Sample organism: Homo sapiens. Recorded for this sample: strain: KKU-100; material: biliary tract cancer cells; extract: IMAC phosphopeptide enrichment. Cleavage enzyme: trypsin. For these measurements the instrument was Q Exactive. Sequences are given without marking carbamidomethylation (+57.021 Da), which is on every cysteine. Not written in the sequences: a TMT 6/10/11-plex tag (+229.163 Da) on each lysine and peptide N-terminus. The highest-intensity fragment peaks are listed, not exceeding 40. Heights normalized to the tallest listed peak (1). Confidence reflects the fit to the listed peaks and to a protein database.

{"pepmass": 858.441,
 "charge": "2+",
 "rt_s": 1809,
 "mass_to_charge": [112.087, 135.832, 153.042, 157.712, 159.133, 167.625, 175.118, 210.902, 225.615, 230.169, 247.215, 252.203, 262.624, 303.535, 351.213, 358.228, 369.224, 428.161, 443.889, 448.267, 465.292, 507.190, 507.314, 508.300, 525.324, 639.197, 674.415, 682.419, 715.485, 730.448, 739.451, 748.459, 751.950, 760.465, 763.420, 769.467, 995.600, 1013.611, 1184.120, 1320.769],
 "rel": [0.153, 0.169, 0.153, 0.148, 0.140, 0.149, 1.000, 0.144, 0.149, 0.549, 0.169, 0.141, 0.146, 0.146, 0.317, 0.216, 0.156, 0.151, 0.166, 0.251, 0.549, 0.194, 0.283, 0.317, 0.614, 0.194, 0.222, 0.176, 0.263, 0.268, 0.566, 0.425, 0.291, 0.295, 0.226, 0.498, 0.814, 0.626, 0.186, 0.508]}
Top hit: QKS[+79.9663]QT[+79.9663]PPRR
Assignment confidence: 99%
Molecular formula: C61[13C]8H122N20[15N]2O24P2 | Explained intensity: 28% | Bond coverage: 4 of 8 | Protein: Serine/arginine repetitive matrix protein 2 (SRRM2, Q9UQ35) | Protein positions: 788-796 | Species: Homo sapiens | Precursor neutral mass: 1714.867 Da | Order not fixed by the main ion series: S3-T5, P6-R8
Assigned peaks: [(112.087, "imm R-17"), (175.118, "y1"), (230.169, "tag ion"), (358.228, "b1"), (507.314, "y4-18"), (508.300, "y4-17"), (525.324, "y4"), (715.485, "b2")]